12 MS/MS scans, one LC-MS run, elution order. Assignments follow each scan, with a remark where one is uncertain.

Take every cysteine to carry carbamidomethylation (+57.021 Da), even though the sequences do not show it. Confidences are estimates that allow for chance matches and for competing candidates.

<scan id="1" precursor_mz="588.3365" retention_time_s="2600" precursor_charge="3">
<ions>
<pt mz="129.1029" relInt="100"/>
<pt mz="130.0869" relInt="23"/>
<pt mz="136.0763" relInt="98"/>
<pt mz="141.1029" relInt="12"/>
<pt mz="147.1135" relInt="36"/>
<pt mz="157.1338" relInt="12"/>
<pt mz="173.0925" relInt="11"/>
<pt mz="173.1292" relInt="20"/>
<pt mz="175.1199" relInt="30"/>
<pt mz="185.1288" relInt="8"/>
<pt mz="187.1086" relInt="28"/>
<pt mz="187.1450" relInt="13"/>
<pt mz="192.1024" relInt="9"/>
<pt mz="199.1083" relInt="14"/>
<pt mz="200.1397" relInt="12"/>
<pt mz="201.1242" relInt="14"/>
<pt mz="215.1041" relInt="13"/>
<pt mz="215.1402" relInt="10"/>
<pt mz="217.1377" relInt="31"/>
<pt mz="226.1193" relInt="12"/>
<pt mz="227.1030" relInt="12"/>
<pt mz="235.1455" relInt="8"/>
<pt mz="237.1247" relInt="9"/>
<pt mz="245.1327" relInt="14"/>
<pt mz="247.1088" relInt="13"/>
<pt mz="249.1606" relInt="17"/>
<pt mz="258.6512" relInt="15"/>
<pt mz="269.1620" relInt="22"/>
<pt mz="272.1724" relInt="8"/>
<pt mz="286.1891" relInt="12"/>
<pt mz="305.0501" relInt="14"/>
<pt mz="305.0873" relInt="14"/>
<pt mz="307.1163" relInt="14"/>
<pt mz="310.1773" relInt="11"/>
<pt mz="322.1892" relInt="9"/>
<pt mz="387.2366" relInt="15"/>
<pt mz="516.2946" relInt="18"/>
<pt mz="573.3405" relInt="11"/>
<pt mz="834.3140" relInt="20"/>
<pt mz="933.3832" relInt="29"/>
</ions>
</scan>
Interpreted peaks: 129.1029 = y1-H2O; 130.0869 = y1-NH3; 136.0763 = Imm-Y; 147.1135 = y1; 173.0925 = b2; 187.1086 = y2-NH3; 573.3405 = y6
Match: ATIIRDEKYVLQGAGK at M+1 (confidence 0.55)
Neutral mass: 1761.988 Da (M+1 peak)

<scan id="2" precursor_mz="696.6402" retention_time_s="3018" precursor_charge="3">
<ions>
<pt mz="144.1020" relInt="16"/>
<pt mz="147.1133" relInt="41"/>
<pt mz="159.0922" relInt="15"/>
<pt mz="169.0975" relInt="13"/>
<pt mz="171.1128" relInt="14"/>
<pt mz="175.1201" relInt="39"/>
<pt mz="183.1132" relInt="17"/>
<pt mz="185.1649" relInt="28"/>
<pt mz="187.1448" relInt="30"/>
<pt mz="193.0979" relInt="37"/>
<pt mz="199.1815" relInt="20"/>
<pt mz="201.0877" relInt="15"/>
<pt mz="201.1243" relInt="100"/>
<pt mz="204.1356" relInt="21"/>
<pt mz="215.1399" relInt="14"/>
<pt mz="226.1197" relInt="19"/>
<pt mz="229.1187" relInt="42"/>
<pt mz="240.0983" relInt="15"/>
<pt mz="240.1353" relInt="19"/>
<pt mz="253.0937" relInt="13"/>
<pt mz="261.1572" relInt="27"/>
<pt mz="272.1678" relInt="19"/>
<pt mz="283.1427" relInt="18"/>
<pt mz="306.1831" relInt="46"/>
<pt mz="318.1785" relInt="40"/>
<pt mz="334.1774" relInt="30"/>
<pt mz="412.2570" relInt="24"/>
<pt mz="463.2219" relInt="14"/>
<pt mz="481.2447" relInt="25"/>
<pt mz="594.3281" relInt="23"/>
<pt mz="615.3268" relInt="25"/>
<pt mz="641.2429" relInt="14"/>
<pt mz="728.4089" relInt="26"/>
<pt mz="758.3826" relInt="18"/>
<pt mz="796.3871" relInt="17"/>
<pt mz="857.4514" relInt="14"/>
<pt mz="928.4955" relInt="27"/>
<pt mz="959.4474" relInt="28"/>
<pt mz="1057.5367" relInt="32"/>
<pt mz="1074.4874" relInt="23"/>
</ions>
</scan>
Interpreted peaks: 147.1133 = y1; 201.1243 = a2; 229.1187 = b2; 261.1572 = y2; 318.1785 = y3; 334.1774 = internal LYG; 481.2447 = y4; 594.3281 = y5; 796.3871 = y7; 959.4474 = y8; 1074.4874 = y9
Match: VEQNYDHQN[Deamidated]YSDLYGNK (confidence 0.85); alternatively VEQN[Deamidated]YDHQNYSDLYGNK (confidence 0.10)
Mass error: +5.7 ppm
Matched intensity: 39%
Neutral mass: 2086.899 Da

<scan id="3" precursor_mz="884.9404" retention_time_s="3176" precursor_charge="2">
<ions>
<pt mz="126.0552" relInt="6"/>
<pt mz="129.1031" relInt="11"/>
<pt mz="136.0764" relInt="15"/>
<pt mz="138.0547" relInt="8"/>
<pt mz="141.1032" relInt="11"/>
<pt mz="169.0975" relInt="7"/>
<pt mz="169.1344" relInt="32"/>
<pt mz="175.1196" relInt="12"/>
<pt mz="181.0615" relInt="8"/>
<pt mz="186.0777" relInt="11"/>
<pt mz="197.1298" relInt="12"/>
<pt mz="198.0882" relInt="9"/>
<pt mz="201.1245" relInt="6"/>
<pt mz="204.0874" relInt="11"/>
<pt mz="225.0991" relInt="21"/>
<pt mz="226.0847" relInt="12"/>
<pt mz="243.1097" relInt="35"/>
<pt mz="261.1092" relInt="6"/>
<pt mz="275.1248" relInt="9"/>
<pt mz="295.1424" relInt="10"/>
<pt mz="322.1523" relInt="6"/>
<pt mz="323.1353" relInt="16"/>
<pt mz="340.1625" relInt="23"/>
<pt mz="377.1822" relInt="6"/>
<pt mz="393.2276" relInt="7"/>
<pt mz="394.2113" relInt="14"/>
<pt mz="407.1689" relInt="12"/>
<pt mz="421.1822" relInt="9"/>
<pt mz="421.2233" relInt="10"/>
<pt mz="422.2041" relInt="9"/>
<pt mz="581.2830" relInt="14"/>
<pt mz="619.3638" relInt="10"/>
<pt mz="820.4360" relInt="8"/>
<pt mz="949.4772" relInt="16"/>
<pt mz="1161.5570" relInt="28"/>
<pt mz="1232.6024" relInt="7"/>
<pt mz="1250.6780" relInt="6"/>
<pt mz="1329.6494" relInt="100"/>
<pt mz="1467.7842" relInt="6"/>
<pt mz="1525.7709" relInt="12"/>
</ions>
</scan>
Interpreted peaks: 136.0764 = Imm-Y; 141.1032 = internal PA-CO; 169.0975 = internal PA; 169.1344 = internal PV-CO; 175.1196 = y1; 197.1298 = internal PV; 225.0991 = b2-H2O; 226.0847 = b2-NH3; 243.1097 = b2; 322.1523 = b3-H2O; 323.1353 = b3-NH3; 340.1625 = b3; 421.2233 = b4-H2O; 422.2041 = b4-NH3; 581.2830 = y10(2+); 619.3638 = y5; 820.4360 = y7; 949.4772 = y8; 1161.5570 = y10; 1232.6024 = y11; 1329.6494 = y12; 1525.7709 = y14
Match: QNPVPAPDESNPAIYR at M+1 (confidence 0.99)
Matched intensity: 73%
Protein's organism: Kuenenia stuttgartiensis
Neutral mass: 1767.866 Da (M+1 peak)

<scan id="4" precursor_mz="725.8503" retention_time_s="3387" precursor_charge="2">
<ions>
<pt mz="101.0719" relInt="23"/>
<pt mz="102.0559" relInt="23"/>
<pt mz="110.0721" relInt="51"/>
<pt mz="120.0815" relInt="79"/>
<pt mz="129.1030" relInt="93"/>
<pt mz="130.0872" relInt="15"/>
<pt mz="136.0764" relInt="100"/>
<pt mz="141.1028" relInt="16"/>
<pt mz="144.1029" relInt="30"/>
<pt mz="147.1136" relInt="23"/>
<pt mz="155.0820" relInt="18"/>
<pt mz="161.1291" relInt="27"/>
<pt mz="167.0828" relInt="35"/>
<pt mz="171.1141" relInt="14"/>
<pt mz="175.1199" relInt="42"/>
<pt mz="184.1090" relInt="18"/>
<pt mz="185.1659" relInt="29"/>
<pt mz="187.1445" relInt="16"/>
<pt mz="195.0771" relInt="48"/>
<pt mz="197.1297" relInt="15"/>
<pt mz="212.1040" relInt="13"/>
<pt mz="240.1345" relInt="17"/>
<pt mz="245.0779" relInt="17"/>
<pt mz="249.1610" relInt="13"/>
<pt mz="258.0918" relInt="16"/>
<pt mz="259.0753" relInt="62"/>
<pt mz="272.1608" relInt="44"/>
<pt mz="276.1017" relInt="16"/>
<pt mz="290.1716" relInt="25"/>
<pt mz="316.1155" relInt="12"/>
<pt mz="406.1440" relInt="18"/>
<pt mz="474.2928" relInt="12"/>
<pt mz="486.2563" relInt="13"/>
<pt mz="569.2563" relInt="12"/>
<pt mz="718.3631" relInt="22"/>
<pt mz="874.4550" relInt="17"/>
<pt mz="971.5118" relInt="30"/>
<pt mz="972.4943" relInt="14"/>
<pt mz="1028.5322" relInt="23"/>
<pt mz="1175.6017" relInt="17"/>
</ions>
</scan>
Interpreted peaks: 101.0719 = a1; 102.0559 = Imm-E; 120.0815 = Imm-F; 129.1030 = y1-H2O; 130.0872 = y1-NH3; 147.1136 = y1; 155.0820 = internal GP; 212.1040 = b2-CH4SO; 245.0779 = internal DE; 258.0918 = b2-H2O; 259.0753 = b2-NH3; 272.1608 = y2-H2O; 276.1017 = b2; 290.1716 = y2; 316.1155 = internal DEA; 406.1440 = b3-NH3; 474.2928 = y4; 486.2563 = y9(2+); 569.2563 = internal PGVDEA; 718.3631 = y6; 874.4550 = y8; 971.5118 = y9; 1028.5322 = y10; 1175.6017 = y11
Match: QM[Oxidation]FGPGVDEAIE[Methyl]K (confidence 0.90)
Mass error: +3.5 ppm
Matched intensity: 57%
Protein's organism: Kuenenia stuttgartiensis
Neutral mass: 1449.686 Da

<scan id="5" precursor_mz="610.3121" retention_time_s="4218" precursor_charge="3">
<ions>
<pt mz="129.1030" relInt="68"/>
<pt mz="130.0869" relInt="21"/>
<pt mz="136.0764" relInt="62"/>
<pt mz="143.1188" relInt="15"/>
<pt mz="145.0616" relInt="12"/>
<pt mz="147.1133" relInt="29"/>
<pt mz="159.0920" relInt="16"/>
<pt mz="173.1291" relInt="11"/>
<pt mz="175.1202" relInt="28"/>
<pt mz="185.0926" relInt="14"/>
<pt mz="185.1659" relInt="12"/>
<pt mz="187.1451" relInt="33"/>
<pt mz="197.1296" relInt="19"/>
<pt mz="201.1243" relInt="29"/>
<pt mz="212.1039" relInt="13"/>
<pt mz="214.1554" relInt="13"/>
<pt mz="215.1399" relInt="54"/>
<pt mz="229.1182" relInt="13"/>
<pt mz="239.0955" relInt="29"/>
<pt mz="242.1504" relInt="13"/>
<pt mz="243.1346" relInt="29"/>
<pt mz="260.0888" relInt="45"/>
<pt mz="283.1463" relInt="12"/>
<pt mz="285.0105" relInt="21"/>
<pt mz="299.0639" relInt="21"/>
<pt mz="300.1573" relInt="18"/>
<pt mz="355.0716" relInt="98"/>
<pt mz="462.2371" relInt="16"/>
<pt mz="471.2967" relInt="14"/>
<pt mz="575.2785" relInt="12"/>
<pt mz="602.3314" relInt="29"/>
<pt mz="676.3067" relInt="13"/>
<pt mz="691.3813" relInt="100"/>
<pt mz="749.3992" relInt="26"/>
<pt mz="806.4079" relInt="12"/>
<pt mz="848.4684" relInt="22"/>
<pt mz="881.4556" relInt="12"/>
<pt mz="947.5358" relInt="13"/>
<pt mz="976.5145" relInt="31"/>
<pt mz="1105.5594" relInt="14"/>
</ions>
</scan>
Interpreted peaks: 145.0616 = b2; 175.1202 = y1; 260.0888 = b3; 602.3314 = y6; 749.3992 = y7; 848.4684 = y8; 947.5358 = y9
Match: SGDVIGDHTVVFGGLGE[Methyl]R (confidence 0.35)
Neutral mass: 1827.914 Da

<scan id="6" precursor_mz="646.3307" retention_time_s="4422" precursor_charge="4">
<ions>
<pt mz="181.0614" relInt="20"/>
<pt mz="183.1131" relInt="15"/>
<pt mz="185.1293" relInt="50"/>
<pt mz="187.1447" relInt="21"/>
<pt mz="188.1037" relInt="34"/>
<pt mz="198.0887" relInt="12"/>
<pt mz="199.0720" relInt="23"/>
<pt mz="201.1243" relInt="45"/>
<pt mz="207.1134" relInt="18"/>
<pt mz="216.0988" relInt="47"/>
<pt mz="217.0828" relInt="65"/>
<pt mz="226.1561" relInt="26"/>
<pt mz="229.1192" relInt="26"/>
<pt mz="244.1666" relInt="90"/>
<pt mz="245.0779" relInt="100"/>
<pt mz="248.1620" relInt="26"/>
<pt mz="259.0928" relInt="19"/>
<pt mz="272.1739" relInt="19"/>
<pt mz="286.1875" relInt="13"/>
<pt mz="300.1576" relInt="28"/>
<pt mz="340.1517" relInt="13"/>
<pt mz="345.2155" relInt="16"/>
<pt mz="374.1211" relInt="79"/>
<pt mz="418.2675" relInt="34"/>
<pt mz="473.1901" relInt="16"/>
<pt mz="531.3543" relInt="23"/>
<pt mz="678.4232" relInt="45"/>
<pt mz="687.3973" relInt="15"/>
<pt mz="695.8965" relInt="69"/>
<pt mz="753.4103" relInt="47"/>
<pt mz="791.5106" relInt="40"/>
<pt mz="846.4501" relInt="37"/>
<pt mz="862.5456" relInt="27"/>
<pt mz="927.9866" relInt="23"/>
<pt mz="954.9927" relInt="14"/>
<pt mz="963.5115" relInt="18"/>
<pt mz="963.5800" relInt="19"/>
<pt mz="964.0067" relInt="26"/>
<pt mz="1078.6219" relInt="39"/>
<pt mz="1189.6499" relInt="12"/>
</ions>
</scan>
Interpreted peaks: 185.1293 = b2; 226.1561 = y2-H2O; 244.1666 = y2; 300.1576 = b3; 345.2155 = y3; 374.1211 = internal DEE; 473.1901 = internal DEEV; 695.8965 = y12(2+); 753.4103 = y13(2+); 846.4501 = y14(2+); 927.9866 = y15(2+); 954.9927 = y16-NH3(2+)
Match: ALDEEVAYWN[Deamidated]HSERPLIVNTPK (confidence 0.80); alternatively ALDEEVAYWNHSERPLIVN[Deamidated]TPK (confidence 0.05)
Protein's organism: Kuenenia stuttgartiensis
Neutral mass: 2581.294 Da

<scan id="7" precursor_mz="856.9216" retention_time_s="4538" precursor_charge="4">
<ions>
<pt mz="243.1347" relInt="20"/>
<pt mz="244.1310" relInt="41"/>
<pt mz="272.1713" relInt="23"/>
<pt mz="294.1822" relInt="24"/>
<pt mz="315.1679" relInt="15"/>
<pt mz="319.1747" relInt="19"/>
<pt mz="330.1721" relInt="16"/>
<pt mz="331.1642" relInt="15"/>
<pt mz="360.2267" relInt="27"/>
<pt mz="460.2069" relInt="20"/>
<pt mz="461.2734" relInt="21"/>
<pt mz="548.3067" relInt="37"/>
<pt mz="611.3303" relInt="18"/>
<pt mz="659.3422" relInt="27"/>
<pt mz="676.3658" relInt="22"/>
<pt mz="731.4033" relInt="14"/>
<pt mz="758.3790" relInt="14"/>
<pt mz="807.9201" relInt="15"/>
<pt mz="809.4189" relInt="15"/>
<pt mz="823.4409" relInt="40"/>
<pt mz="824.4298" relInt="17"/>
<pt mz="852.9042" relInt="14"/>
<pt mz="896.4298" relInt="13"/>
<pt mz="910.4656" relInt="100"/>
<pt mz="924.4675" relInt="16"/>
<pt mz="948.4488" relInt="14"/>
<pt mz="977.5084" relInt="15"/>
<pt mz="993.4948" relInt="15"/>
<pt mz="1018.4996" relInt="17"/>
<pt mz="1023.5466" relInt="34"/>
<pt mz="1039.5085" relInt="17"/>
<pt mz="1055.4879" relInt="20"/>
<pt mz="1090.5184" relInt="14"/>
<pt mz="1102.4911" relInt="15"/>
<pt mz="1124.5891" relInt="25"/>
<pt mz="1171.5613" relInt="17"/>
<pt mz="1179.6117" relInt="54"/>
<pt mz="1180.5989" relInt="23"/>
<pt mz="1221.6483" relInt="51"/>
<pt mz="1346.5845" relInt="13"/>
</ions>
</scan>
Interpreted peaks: 243.1347 = internal EI; 244.1310 = b2; 315.1679 = internal TGVG; 330.1721 = y7-NH3(2+); 331.1642 = b3; 360.2267 = y4; 460.2069 = b4; 461.2734 = y5; 548.3067 = y6; 611.3303 = y12(2+); 659.3422 = y7-NH3; 676.3658 = y7; 823.4409 = y8; 910.4656 = y9; 924.4675 = y17-H2O(2+); 1023.5466 = y10; 1124.5891 = y11; 1221.6483 = y12; 1346.5845 = b12
Match: DKSEIEEATNNDVLHSEKYPTISFQSTGVGK at M+1 (confidence 0.70); alternatively DKSEIEEATNN[Deamidated]DVLHSEKYPTISFQSTGVGK (confidence 0.10); alternatively DKSEIEEATN[Deamidated]NDVLHSEKYPTISFQSTGVGK (confidence 0.10)
Protein's organism: Kuenenia stuttgartiensis
Neutral mass: 3423.657 Da (M+1 peak)

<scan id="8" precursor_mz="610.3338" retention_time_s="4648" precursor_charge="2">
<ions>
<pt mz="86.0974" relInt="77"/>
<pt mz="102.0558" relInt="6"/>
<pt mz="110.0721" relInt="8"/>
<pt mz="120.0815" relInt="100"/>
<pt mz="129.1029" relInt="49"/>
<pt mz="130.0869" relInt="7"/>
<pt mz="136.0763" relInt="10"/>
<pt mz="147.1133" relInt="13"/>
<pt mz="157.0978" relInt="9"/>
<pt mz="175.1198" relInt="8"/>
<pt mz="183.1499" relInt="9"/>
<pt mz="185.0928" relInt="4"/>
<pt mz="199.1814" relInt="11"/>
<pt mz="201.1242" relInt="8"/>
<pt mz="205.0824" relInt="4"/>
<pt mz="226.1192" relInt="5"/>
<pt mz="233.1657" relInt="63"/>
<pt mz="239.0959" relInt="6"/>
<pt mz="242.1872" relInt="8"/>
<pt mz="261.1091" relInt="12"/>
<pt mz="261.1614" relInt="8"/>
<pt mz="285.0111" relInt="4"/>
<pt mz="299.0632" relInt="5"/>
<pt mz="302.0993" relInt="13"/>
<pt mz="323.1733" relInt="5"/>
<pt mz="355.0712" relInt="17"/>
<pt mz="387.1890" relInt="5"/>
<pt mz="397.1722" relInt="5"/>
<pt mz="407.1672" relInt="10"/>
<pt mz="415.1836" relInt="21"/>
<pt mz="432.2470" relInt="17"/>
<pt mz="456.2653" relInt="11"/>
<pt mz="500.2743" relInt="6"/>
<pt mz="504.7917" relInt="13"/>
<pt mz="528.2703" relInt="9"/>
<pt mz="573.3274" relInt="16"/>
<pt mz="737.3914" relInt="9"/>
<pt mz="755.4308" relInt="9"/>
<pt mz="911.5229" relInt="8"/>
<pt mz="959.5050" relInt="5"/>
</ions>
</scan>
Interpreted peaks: 86.0974 = Imm-L/I; 120.0815 = Imm-F; 129.1029 = a2; 130.0869 = y1-NH3; 147.1133 = y1; 157.0978 = b2; 737.3914 = y7
Match: GVDPLGLDFASK at M+1 (confidence 0.25); alternatively SGLELRETWK at M+1 (confidence 0.10)
Neutral mass: 1218.653 Da (M+1 peak)

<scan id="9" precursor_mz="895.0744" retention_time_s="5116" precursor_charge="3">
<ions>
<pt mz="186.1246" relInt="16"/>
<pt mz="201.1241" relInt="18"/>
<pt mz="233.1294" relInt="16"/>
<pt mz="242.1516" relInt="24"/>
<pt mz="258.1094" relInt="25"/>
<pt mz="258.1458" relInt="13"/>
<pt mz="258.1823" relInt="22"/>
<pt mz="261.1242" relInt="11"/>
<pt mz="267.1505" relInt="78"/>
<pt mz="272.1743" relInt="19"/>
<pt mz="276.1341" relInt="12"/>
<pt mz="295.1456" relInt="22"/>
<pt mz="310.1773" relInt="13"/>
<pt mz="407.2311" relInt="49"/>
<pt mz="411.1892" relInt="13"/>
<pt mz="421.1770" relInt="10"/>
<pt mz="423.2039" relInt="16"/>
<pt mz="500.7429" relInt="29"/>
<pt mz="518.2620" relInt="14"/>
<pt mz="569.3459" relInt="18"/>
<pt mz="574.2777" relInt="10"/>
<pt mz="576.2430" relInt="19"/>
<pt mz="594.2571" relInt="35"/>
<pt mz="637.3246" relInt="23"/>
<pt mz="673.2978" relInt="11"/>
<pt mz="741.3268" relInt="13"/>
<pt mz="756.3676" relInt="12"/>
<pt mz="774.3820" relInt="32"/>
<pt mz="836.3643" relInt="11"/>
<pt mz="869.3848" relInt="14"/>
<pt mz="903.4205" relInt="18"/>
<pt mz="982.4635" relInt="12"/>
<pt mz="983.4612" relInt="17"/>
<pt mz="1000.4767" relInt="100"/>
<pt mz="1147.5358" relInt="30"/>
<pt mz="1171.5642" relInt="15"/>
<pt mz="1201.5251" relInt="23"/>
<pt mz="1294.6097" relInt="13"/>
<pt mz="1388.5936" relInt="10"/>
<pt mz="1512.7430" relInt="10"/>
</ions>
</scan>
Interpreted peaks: 186.1246 = internal GK; 233.1294 = internal PY-CO; 258.1094 = internal QE; 261.1242 = internal PY; 267.1505 = a2; 276.1341 = internal FQ; 295.1456 = b2; 310.1773 = y2; 407.2311 = y3; 421.1770 = internal QEY; 423.2039 = b3; 500.7429 = y8(2+); 518.2620 = y4-H2O; 574.2777 = y9(2+); 594.2571 = internal PEHTE; 637.3246 = y5; 756.3676 = y6-H2O; 774.3820 = y6; 903.4205 = y7; 982.4635 = y8-H2O; 983.4612 = y8-NH3; 1000.4767 = y8; 1147.5358 = y9; 1201.5251 = b10; 1294.6097 = y10
Match: FFQEYGKGDEWFFPEHTEPYK at M+2 (confidence 0.99)
Matched intensity: 73%
Protein's organism: Kuenenia stuttgartiensis
Neutral mass: 2682.201 Da (M+2 peak)

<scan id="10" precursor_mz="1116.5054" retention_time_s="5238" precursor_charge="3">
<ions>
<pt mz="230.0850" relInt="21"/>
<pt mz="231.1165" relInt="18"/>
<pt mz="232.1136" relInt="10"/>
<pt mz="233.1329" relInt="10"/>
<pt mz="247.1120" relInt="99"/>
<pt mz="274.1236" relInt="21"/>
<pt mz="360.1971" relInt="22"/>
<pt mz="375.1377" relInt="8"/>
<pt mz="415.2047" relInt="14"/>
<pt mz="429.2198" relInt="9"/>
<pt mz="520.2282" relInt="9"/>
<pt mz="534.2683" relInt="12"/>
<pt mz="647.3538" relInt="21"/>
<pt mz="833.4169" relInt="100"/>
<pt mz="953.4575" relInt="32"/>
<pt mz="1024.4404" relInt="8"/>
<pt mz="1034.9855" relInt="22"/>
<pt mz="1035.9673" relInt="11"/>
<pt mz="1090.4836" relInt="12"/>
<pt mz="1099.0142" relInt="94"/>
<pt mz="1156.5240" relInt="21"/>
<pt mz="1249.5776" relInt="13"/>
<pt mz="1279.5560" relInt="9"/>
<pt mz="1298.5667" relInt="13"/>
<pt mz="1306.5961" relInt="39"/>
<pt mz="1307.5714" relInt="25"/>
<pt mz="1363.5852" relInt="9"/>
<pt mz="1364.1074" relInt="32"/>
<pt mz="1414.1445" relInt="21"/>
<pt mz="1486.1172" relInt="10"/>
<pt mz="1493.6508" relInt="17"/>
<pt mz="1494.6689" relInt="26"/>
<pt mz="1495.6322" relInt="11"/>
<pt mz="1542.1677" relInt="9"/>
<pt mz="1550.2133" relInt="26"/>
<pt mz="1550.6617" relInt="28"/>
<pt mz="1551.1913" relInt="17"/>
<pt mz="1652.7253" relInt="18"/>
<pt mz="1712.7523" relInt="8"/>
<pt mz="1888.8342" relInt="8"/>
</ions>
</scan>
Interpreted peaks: 247.1120 = b2; 274.1236 = internal IC; 360.1971 = b3; 375.1377 = internal CVD; 520.2282 = b4; 534.2683 = y6; 647.3538 = y7; 833.4169 = y9; 953.4575 = y18(2+); 1034.9855 = y19(2+); 1090.4836 = y21-NH3(2+); 1099.0142 = y21(2+); 1156.5240 = y22(2+); 1249.5776 = y23(2+); 1279.5560 = y13; 1306.5961 = y24(2+); 1364.1074 = y25(2+); 1493.6508 = y27(2+); 1550.2133 = y28(2+); 1652.7253 = y16
Match: VM[Oxidation]ICVDNWDGAYPRPIYGNCDGEIGGTSGR at M+2 (confidence 0.99)
Matched intensity: 69%
Protein's organism: Kuenenia stuttgartiensis
Neutral mass: 3346.494 Da (M+2 peak)

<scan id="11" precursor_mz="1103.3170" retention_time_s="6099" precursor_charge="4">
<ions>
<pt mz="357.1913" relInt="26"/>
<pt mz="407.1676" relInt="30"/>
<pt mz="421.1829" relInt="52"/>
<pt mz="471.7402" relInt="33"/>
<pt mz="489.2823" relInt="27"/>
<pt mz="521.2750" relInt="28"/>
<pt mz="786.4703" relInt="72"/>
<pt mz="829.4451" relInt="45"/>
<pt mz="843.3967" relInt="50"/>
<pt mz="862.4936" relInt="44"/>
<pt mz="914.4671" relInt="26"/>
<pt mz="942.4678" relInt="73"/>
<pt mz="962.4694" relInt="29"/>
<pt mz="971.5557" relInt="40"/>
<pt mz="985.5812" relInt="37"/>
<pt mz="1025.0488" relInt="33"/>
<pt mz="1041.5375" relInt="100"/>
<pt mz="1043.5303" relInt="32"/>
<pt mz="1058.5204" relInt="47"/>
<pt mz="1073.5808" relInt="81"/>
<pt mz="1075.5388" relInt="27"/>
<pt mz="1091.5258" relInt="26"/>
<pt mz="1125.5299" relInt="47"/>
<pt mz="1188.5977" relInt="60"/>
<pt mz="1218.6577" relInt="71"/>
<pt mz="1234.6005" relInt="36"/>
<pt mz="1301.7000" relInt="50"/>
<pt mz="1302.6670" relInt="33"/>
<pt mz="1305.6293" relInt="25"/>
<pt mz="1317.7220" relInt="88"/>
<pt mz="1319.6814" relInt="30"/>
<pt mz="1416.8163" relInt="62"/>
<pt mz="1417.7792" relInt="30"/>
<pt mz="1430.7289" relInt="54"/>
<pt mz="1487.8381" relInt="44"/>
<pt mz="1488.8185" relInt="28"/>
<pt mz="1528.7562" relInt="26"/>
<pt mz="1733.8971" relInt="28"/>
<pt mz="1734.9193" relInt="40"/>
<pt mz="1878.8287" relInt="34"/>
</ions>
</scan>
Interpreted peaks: 471.7402 = b8(2+); 521.2750 = b9(2+); 829.4451 = b14(2+); 843.3967 = b7; 862.4936 = y7; 942.4678 = b8; 1025.0488 = y18(2+); 1041.5375 = b9; 1058.5204 = b18(2+); 1073.5808 = y19(2+); 1188.5977 = b10; 1218.6577 = y10; 1301.7000 = b11; 1317.7220 = y11; 1416.8163 = y12; 1430.7289 = b12; 1487.8381 = y13; 1733.8971 = y30(2+)
Match: ERTNENVVVFLEKVDNNDFPPPTEHAVVDQLNLTYVPR at M+2 (confidence 0.90)
Matched intensity: 57%
Neutral mass: 4409.239 Da (M+2 peak)

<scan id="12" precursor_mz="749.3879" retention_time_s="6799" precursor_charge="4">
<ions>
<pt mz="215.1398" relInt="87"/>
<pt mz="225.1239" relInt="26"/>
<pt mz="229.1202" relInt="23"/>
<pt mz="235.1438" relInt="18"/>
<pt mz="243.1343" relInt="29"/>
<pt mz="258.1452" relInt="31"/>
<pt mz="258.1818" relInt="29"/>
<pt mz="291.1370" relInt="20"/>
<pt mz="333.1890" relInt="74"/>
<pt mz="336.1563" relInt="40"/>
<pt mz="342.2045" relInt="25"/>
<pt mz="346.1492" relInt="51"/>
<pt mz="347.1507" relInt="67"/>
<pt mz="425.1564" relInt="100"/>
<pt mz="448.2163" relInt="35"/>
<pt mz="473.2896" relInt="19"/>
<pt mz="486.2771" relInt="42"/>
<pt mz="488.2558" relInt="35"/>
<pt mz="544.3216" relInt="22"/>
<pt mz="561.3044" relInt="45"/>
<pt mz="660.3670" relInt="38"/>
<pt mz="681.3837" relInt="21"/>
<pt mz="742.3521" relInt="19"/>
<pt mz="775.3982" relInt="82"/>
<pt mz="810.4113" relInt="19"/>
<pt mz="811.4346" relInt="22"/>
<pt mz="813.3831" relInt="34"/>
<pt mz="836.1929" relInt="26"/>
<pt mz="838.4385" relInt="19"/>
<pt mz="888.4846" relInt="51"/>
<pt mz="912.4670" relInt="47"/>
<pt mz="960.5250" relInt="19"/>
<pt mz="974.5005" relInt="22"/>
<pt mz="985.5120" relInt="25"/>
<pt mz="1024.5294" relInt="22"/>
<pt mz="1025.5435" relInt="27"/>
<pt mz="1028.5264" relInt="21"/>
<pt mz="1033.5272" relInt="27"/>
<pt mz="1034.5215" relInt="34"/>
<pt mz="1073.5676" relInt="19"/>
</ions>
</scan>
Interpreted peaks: 448.2163 = b9-NH3(2+); 473.2896 = y4; 544.3216 = y5; 681.3837 = y6; 742.3521 = b7; 810.4113 = y7; 813.3831 = b8; 912.4670 = b9; 985.5120 = b18(2+); 1024.5294 = y9; 1025.5435 = b10; 1034.5215 = b19-NH3(2+)
Match: RAGLNDDAVLFFSAHIELDVEHAANIR at M+1 (confidence 0.90)
Matched intensity: 23%
Protein's organism: Kuenenia stuttgartiensis
Neutral mass: 2993.522 Da (M+1 peak)

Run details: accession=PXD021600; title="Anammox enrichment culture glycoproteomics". The study's record names Candidatus Kuenenia stuttgartensis and Candidatus Brocadia sapporoensis. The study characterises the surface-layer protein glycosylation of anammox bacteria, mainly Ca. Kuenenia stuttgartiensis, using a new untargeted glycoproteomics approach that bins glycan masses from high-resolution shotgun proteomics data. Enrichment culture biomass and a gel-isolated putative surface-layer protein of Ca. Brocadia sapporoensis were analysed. Recorded for this sample: material: enrichment culture biomass. Protease: trypsin. Which instrument and fragmentation? Q Exactive and HCD.